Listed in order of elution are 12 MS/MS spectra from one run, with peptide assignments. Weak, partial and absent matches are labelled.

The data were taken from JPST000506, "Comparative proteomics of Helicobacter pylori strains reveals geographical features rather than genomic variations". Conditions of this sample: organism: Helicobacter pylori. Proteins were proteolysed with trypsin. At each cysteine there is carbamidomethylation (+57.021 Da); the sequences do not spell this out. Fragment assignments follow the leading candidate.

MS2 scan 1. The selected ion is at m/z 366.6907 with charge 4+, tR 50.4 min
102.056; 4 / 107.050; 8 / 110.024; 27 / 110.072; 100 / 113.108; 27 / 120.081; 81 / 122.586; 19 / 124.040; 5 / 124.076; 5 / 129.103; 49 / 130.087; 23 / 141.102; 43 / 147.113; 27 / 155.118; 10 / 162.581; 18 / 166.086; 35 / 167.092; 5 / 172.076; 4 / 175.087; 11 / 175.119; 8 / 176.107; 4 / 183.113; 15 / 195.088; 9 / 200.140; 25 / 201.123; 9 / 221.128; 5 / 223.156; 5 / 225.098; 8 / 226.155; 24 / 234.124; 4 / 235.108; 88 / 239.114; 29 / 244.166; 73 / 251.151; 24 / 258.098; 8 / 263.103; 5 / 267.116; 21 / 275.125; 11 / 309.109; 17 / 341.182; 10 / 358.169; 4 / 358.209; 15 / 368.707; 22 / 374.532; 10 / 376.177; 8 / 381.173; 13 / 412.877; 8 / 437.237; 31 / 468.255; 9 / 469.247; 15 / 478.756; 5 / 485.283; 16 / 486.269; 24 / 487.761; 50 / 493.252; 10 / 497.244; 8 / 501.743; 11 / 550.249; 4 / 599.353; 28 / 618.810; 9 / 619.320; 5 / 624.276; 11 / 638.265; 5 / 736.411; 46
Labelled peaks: y1 (147.11), y2 (244.17), y2++ (122.59), y3 (358.21), y4 (486.27), y5 (599.35), y6 (736.41), y6++ (368.71), y7++ (437.24), y8++ (487.76), y9+++ (374.53), y10++ (618.81), y10+++ (412.88), y1-H2O (129.10), y1-NH3 (130.09), y2-H2O (226.16), y3-NH3 (341.18), y4-H2O (468.26), y8-H2O++ (478.76), a2 (200.14), internal HI-CO (223.16), internal DF-CO (235.11), internal TH (239.11), internal HI (251.15), internal DF (263.10), internal HH (275.13), internal HIQN (493.25), H immonium (110.07), F immonium (120.08)
Sequence: NLDFTHHIQNPK, very strong
Formula: C65H98N20O19; Cleavages seen: 10 of 11

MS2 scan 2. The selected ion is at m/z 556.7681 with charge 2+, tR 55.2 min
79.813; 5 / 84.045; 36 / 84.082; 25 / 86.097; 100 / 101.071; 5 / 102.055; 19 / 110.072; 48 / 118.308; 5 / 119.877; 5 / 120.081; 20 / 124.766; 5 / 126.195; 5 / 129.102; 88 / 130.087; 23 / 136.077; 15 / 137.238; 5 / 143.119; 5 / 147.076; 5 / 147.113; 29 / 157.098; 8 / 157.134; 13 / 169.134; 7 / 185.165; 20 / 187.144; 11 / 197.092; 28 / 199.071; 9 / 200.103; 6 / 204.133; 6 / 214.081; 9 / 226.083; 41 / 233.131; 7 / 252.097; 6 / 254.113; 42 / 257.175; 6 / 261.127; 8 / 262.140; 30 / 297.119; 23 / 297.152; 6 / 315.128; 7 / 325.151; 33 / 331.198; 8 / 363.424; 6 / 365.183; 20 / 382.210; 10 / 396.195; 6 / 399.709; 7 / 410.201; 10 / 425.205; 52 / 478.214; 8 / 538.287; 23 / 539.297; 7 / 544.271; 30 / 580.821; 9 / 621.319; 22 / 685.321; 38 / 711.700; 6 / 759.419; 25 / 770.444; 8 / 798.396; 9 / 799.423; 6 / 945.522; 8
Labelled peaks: y1 (147.11), y2 (262.14), y3 (425.21), y4 (538.29), y5 (685.32), y6 (798.40), y6++ (399.71), b3 (315.13), y1-H2O (129.10), y1-NH3 (130.09), b2-H2O (226.08), b3-H2O (297.12), b4-H2O (410.20), a1 (102.06), E-H2O immonium (84.05), K-NH3 immonium (84.08), L/I immonium (86.10), Y immonium (136.08)
Sequence: ENAIM[+15.9949]IYDK, weak / ENALM[+15.9949]IYDK, weak

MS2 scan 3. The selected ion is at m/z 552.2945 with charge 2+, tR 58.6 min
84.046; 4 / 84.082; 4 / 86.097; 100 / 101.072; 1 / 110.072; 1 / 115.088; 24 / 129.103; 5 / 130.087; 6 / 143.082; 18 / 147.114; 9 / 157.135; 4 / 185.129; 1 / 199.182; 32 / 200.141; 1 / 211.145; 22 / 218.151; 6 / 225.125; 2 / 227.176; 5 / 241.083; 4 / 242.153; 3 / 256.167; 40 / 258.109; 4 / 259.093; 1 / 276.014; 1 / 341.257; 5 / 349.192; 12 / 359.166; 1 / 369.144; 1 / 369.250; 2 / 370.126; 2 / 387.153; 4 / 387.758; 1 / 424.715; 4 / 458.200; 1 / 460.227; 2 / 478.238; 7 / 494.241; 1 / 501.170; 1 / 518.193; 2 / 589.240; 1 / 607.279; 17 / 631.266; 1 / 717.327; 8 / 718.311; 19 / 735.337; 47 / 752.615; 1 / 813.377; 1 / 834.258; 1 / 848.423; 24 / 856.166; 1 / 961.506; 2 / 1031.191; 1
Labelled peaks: y1 (147.11), y2 (218.15), y3 (349.19), y4 (478.24), y5 (607.28), y6 (735.34), y7 (848.42), y7++ (424.72), y8 (961.51), b2 (143.08), b3 (256.17), b4 (369.25), y1-H2O (129.10), y1-NH3 (130.09), y2-H2O (200.14), y4-H2O (460.23), y6-H2O (717.33), y6-NH3 (718.31), y6-H2O++ (359.17), a2 (115.09), a4 (341.26), internal AL-CO (157.14), internal AL (185.13), internal LI-CO (199.18), internal LI (227.18), internal EE-H2O (241.08), internal IQ (242.15), internal QE (258.11), internal EE (259.09), internal QEE-H2O (369.14), internal QEE (387.15), internal QEEM (518.19), E-H2O immonium (84.05), K-NH3 immonium (84.08), L/I immonium (86.10), Q immonium (101.07)
Sequence: AALIQEEMAK, very strong
Formula: C47H82N12O16S; Cleavages seen: 8 of 9

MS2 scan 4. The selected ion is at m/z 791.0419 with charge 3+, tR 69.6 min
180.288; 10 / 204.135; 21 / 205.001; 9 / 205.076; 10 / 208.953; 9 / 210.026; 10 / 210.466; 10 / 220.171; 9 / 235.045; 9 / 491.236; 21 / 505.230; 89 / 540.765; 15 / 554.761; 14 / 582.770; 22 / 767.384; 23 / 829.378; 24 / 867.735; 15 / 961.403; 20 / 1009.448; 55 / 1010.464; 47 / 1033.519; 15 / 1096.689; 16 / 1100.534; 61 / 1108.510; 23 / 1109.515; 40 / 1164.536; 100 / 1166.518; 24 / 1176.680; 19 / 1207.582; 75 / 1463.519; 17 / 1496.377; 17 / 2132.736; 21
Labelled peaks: y2 (204.14), y7 (829.38), y10 (1164.54), y10++ (582.77), b9 (1009.45), b9++ (505.23), b10 (1108.51), b10++ (554.76), b11 (1207.58), y10-CH4SO (1100.53)
Sequence: LDSHAHANYVVPTHYDSM[+15.9949]IGK, strong
Formula: C104H155N29O33S; Cleavages seen: 5 of 20

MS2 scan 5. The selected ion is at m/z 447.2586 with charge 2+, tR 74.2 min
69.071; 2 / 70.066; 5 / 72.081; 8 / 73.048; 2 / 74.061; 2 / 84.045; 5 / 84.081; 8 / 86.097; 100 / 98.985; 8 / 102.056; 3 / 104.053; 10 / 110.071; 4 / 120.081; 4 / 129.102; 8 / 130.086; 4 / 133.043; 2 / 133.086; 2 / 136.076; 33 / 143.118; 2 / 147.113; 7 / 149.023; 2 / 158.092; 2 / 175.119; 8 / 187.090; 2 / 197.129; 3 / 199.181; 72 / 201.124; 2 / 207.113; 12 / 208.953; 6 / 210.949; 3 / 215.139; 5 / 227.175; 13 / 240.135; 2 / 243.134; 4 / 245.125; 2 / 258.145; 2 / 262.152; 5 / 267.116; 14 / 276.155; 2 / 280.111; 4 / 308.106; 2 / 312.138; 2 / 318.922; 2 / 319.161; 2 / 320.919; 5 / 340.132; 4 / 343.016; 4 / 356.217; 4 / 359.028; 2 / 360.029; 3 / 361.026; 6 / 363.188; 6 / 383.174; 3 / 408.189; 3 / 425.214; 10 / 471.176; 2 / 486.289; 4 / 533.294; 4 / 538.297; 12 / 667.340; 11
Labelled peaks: y1 (175.12), y2 (262.15), y3 (425.21), y4 (538.30), y5 (667.34), b2 (227.18), b3 (356.22), y1-NH3 (158.09), y2-NH3 (245.13), y3-NH3 (408.19), a2 (199.18), internal IE-CO (215.14), internal IE (243.13), E-H2O immonium (84.05), L/I immonium (86.10), E immonium (102.06), Y immonium (136.08)
Sequence: LIEIYSR, very strong
Formula: C41H68N10O12; Cleavages seen: 5 of 6

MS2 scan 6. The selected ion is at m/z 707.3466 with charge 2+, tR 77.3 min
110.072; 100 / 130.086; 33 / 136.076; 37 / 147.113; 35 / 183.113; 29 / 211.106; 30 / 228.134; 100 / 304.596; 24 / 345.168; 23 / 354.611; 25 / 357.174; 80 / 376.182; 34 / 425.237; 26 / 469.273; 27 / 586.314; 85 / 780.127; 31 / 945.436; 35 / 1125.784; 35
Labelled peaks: y1 (147.11), y3 (376.18), y5 (586.31), b2 (228.13), b3 (357.17), y1-NH3 (130.09), b2-NH3 (211.11)
Sequence: LNELDENPINDK, strong
Formula: C59H96N16O24; Cleavages seen: 5 of 11

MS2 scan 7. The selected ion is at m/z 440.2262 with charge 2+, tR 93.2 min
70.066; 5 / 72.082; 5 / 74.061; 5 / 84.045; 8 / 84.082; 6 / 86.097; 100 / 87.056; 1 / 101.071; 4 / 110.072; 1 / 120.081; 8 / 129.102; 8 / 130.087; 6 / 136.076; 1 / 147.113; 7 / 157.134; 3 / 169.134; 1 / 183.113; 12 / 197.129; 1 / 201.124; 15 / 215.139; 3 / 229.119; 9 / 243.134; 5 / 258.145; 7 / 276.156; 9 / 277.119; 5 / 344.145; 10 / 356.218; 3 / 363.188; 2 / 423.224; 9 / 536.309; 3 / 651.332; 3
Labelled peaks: y1 (147.11), y2 (276.16), y3 (423.22), y4 (536.31), y5 (651.33), b2 (229.12), b3 (344.15), y1-H2O (129.10), y1-NH3 (130.09), y2-H2O (258.15), a2 (201.12), internal FE (277.12), E-H2O immonium (84.05), K-NH3 immonium (84.08), L/I immonium (86.10), F immonium (120.08)
Sequence: LDDLFEK, strong
Formula: C40H62N8O14; Cleavages seen: 5 of 6

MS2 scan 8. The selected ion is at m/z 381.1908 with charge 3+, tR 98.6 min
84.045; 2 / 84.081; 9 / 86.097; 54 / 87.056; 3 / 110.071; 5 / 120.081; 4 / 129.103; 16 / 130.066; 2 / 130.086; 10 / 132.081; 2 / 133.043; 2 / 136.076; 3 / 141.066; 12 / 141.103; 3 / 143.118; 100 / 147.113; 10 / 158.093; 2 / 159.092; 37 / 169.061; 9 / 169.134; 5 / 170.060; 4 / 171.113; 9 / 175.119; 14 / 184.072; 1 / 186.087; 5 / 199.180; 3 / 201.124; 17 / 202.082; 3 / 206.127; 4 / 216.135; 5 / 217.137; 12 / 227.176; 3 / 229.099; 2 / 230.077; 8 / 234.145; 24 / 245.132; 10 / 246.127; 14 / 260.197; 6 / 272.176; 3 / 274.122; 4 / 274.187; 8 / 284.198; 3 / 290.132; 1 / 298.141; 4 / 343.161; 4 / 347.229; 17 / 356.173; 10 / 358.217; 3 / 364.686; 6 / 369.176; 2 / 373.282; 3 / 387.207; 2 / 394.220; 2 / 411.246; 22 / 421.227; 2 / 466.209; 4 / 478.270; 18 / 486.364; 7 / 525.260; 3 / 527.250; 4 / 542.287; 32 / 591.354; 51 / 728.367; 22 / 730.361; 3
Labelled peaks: y1 (175.12), y2 (274.19), y3 (411.25), y3++ (206.13), y4 (542.29), y5 (728.37), y5++ (364.69), y6++ (421.23), b2 (186.09), y3-NH3 (394.22), y4-NH3 (525.26), y5-NH3++ (356.17), y8-NH3++ (527.25), b2-NH3 (169.06), a2 (158.09), internal NDL (343.16), L/I immonium (86.10), N immonium (87.06), H immonium (110.07), W immonium (159.09)
Sequence: ANDLWMHVR, very strong
Formula: C50H76N16O13S; Cleavages seen: 7 of 8
Probably mixed in: GILMLSK (2+), giving y1 (147.11), b2 (171.11), y2 (234.15), b3 (284.20), y3 (347.23), y4 (478.27), y5 (591.35)

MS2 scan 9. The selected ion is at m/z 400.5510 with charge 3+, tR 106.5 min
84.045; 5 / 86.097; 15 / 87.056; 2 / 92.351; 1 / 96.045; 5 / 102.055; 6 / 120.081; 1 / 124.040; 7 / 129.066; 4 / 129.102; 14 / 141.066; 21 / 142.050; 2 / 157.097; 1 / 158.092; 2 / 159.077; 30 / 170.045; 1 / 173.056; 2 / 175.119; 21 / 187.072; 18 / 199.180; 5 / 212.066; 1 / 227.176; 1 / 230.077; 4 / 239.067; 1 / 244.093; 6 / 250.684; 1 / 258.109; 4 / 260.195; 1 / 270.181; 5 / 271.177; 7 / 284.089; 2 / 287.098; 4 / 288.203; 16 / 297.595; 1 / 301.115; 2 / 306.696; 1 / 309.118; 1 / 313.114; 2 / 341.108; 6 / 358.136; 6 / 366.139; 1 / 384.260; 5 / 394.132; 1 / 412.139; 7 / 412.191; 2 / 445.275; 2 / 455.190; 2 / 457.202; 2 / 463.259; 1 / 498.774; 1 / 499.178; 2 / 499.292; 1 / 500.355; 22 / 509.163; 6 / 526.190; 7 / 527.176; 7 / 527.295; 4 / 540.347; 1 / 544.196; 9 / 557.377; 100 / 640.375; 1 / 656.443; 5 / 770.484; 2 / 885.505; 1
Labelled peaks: y1 (175.12), y2 (288.20), y4 (500.36), y4++ (250.68), y5 (557.38), y6 (656.44), y7 (770.48), y8 (885.51), b2 (187.07), b3 (258.11), b6 (544.20), y1-NH3 (158.09), y2-NH3 (271.18), y3-NH3 (384.26), y5-NH3 (540.35), y9-NH3++ (463.26), y10-NH3++ (498.77), b5-H2O (412.14), b6-H2O (526.19), b6-NH3 (527.18), a2 (159.08), internal AG (129.07), internal VG-CO (129.10), internal VG (157.10), internal GD (173.06), internal LL-CO (199.18), internal LL (227.18), internal DN (230.08), internal AGD (244.09), internal GVL (270.18), internal GDN (287.10), internal AGDN (358.14), E-H2O immonium (84.05), L/I immonium (86.10), N immonium (87.06), E immonium (102.06)
Sequence: GEAGDNVGVLLR, very strong
Formula: C50H86N16O18; Cleavages seen: 9 of 11

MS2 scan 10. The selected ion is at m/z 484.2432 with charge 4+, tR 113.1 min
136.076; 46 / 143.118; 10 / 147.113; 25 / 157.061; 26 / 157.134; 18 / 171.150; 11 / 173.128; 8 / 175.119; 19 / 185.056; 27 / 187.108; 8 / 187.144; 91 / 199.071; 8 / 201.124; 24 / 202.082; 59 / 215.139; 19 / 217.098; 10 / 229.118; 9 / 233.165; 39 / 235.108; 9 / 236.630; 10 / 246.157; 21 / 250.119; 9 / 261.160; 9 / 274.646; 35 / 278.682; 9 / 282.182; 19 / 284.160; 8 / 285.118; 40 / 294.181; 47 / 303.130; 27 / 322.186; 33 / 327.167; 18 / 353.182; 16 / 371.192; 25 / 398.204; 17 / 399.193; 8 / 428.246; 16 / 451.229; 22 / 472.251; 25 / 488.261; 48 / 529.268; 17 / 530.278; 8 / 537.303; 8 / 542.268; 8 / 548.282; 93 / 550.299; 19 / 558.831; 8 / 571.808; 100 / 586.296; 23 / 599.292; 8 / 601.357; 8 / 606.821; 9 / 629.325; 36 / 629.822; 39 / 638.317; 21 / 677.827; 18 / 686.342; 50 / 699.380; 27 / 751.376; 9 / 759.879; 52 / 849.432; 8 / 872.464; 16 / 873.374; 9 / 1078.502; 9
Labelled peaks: y1 (147.11), y2 (294.18), y4 (488.26), y5+++ (201.12), y8 (872.46), y10++ (571.81), y12++ (686.34), y13++ (759.88), b2 (202.08), b3 (303.13), y12-NH3++ (677.83), y13-NH3++ (751.38), b2-NH3 (185.06), b3-H2O (285.12), b4-H2O (398.20), b4-NH3 (399.19)
Sequence: SNTLFDNNRPSSLGHFK, very strong
Formula: C84H128N26O27; Cleavages seen: 10 of 16

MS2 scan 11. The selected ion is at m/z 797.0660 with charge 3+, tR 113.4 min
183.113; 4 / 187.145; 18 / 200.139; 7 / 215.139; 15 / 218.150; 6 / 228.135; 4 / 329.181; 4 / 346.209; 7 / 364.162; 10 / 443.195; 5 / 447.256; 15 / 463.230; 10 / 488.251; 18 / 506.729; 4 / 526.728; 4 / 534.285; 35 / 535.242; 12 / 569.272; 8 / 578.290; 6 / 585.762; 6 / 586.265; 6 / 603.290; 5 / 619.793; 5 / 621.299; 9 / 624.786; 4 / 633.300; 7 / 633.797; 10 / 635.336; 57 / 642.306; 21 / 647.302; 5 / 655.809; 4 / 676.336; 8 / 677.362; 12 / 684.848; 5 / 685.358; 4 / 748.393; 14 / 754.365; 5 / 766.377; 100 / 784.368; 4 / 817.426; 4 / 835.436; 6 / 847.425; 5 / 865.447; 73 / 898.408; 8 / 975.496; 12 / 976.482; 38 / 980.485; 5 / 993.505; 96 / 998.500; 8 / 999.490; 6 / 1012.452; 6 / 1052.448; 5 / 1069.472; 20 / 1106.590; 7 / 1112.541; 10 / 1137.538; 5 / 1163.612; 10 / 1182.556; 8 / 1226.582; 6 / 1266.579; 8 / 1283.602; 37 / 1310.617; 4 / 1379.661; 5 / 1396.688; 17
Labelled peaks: y2 (218.15), y3 (346.21), y4 (447.26), y5 (534.29), y6 (635.34), y7 (766.38), y8 (865.45), y9 (993.51), y10 (1106.59), y11 (1163.61), b2 (215.14), b5 (578.29), b6 (677.36), b7 (748.39), b8 (835.44), b9 (998.50), b10 (1112.54), b11 (1226.58), b12 (1283.60), b12++ (642.31), b13 (1396.69), y2-H2O (200.14), y3-NH3 (329.18), y9-H2O (975.50), y9-NH3 (976.48), y9-H2O++ (488.25), b8-H2O (817.43), b9-H2O (980.49), b12-NH3 (1266.58), b12-H2O++ (633.30), b12-NH3++ (633.80), b13-NH3 (1379.66), b14-NH3++ (754.37), a2 (187.15), internal QV (228.14), internal PEH (364.16), internal PEHV (463.23), internal PEHVAS (621.30)
Sequence: ITPEHVASYNNGIQVMTSTQAK, very strong
Formula: C102H165N29O35S; Cleavages seen: 17 of 21

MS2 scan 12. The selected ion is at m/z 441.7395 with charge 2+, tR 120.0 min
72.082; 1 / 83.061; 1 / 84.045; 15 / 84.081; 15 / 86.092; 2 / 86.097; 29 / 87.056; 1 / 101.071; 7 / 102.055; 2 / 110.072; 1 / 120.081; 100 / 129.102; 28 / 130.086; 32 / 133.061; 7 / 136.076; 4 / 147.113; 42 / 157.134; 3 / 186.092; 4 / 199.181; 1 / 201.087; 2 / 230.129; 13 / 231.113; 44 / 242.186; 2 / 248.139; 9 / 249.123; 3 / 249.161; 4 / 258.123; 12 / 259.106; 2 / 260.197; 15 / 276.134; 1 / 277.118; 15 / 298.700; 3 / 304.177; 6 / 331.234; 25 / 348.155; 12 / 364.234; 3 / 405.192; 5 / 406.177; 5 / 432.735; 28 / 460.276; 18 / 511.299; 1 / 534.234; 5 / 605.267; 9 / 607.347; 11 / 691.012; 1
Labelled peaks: y1 (147.11), y2 (260.20), y3 (331.23), y4 (460.28), y5 (607.35), y5++ (304.18), b2 (276.13), y1-H2O (129.10), y1-NH3 (130.09), y2-H2O (242.19), b2-H2O (258.12), b2-NH3 (259.11), b3-H2O (405.19), b3-NH3 (406.18), b4-H2O (534.23), b5-H2O (605.27), a1 (101.07), a2 (248.14), p-H2O++ (432.74), internal EA (201.09), internal FE-CO (249.12), internal FE (277.12), internal FEA (348.16), E-H2O immonium (84.05), K-NH3 immonium (84.08), L/I immonium (86.10), E immonium (102.06), F immonium (120.08)
Sequence: QFFEALK, very strong
Formula: C43H63N9O11; Cleavages seen: 5 of 6